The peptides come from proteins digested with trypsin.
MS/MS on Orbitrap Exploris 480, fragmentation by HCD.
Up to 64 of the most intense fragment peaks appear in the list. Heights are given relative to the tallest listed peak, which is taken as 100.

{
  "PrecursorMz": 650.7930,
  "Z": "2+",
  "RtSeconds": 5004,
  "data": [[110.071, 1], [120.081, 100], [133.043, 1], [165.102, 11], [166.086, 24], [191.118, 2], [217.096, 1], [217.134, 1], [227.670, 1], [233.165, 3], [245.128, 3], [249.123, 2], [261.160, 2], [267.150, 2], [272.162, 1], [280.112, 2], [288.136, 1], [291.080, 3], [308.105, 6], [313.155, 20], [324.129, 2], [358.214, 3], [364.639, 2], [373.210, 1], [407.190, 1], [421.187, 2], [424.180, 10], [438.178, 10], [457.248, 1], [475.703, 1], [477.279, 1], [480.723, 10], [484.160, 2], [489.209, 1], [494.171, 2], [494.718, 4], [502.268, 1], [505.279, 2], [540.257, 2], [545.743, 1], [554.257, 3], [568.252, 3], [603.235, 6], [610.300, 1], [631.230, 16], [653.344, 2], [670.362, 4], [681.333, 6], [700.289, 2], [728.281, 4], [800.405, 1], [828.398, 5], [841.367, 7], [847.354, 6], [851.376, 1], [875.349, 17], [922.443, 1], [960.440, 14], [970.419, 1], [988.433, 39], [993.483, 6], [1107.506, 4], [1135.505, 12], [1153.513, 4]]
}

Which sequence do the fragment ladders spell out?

Precursor m/z 650.7930 at 2+ works out to 1299.571 Da neutral mass.

y series from the C-terminal end, starting value H2O + H+ (19.018):
y1 166.086: +147.068 = F
y2 313.155: +147.069 = F
y? 670.362: +357.207 = unidentified residues
y? 922.443: +252.081 = a gap that may be D + H (this step gives no order)
y? 993.483: +71.040 = A
y? 1153.513: +160.030 = C(+57.02)
End of the y ladder to MH+: 147.07 = F

b ions, from the N-terminus, starting at a proton (1.007):
b2 308.105: +307.098 = a gap that may be C(+57.02) + F (this step gives no order)
b? 494.171: +186.066 = a gap that may be W, or A + D, or E + G (this step gives no order)
b? 631.230: +137.059 = H
b? 728.281: +97.051 = P
b? 875.349: +147.068 = F
b? 988.433: +113.084 = L/I
b? 1135.505: +147.072 = F
Last b ion to MH+ minus water: 147.06 = F

Between the cleavages of b 494.171 and y 922.443, by the precursor mass: 115.03 = D

The assignment is FC[Carbamidomethyl]ADHPFLFF, and calculation gives its mass as 1299.575 Da. These steps cannot tell L from I.

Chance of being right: 99%
Fragment annotation: [(166.086, "y1"), (313.155, "y2"), (670.362, "y5"), (922.443, "y7"), (993.483, "y8"), (1153.513, "y9"), (308.105, "b2"), (494.171, "b4"), (631.230, "b5"), (728.281, "b6"), (364.639, "b6++"), (875.349, "b7"), (438.178, "b7++"), (988.433, "b8"), (494.718, "b8++"), (1135.505, "b9"), (568.252, "b9++"), (970.419, "b8-H2O"), (280.112, "a2"), (603.235, "a5"), (700.289, "a6"), (847.354, "a7"), (960.440, "a8"), (1107.506, "a9"), (217.134, "PF-CO internal"), (233.165, "FL-CO internal"), (245.128, "PF internal"), (261.160, "FL internal"), (324.129, "ADH internal"), (358.214, "PFL internal"), (484.160, "C[Carbamidomethyl]ADH internal"), (505.279, "PFLF internal"), (110.071, "imm H"), (120.081, "imm F"), (133.043, "imm C(cam)")]